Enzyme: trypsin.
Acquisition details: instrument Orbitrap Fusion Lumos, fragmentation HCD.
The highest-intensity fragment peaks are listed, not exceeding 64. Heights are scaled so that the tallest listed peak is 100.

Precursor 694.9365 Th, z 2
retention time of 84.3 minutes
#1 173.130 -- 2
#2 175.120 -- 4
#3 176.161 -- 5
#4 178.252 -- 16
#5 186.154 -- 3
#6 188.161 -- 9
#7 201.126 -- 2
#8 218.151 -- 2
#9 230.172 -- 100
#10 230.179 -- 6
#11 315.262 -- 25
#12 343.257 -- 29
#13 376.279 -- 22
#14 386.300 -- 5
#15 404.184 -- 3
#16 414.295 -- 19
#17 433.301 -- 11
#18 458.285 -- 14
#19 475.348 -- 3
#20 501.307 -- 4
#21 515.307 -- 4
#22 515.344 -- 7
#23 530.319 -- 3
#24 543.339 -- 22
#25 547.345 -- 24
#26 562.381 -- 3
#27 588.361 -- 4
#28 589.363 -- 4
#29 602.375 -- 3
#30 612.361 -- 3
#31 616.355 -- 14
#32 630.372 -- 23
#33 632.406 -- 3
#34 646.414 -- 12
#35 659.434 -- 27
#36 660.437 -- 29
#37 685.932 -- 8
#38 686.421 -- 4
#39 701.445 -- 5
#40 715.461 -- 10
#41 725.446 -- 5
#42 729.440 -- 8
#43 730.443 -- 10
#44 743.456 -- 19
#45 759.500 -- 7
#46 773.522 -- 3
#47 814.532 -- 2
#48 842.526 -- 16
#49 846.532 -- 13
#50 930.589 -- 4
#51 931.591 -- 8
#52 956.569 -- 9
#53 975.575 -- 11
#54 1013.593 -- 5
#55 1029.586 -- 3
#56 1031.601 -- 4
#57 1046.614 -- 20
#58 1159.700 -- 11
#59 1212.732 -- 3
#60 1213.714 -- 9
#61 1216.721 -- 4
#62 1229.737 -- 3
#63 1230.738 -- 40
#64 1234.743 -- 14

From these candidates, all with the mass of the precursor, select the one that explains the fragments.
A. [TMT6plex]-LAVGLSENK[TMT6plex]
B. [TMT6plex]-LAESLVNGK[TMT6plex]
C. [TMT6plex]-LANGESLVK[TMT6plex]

[TMT6plex]-LAESLVNGK[TMT6plex], candidate B.

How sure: 99%
Interpreted peaks: 230.172 is tag ion, 343.257 is b1, 315.262 is a1, 547.345 is y3, 630.372 is b4, 376.279 is y1, 543.339 is b3, 1046.614 is y8, 743.456 is b5, 414.295 is b2, 842.526 is b6, 846.532 is y6, 646.414 is y4, 433.301 is y2, 975.575 is y7, 715.461 is a5, 956.569 is b7, 685.932 is precursor-H2O^2, 759.500 is y5, 515.344 is a3, 1013.593 is b8, 725.446 is b5-H2O, 386.300 is a2, 686.421 is precursor-NH3^2, 602.375 is a4, 1029.586 is y8-NH3, 530.319 is y3-NH3, 612.361 is b4-H2O, 814.532 is a6, 201.126 is internal SL, 173.130 is internal SL-CO